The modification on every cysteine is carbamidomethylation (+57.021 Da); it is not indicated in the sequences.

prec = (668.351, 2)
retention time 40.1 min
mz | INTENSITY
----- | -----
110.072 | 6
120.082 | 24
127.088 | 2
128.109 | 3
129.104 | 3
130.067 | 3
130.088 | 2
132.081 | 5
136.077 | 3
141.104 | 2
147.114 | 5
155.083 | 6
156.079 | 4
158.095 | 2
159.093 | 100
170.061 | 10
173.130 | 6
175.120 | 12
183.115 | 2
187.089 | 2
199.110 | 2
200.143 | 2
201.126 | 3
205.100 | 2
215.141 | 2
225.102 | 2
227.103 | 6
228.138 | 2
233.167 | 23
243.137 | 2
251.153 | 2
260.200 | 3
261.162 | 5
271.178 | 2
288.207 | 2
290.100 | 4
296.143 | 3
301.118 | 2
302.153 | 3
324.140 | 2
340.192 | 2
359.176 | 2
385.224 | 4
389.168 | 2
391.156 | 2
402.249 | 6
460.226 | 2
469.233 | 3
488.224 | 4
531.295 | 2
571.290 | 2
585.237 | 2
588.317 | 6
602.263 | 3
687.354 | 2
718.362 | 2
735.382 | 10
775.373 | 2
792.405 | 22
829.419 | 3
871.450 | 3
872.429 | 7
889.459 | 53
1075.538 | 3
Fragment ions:
* 175.120 = y_1 +R
* 288.207 = y_2 +L
* 402.249 = y_3 +N
* 531.295 = y_4 +E
* 588.317 = y_5 +G
* 735.382 = y_6 +F
* 792.405 = y_7 +G
* 889.459 = y_8 +P
* 1075.538 = y_9 +W
* 261.162 = b_2 +FL
* 158.095 = y_1-NH3
* 271.178 = y_2-NH3
* 385.224 = y_3-NH3
* 571.290 = y_5-NH3
* 718.362 = y_6-NH3
* 775.373 = y_7-NH3
* 871.450 = y_8-H2O
* 872.429 = y_8-NH3
* 233.167 = a_2
* 127.088 = internal PG-CO
* 155.083 = internal PG
* 205.100 = internal GF
* 228.138 = internal NL
* 301.118 = internal GEN
* 302.153 = internal PGF
* 359.176 = internal PGFG
* 602.263 = internal PGFGEN
* 120.082 = F immonium
* 159.093 = W immonium
Proposed sequence: FLWPGFGENLR (prob. 99%)
PTMs: none | Molecular formula: C65H90N16O15 | Monoisotopic mass: 1334.6772 Da | Backbone bonds with an ion: 9 of 10 | Neutral mass: 1334.687 Da

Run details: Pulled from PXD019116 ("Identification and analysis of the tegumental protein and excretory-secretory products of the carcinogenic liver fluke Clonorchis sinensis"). Species listed for the study: Rattus norvegicus and Clonorchis sinensis. The sample: time: adult stage. The protein sample was treated with trypsin for digestion. MS instrument: LTQ Orbitrap Elite.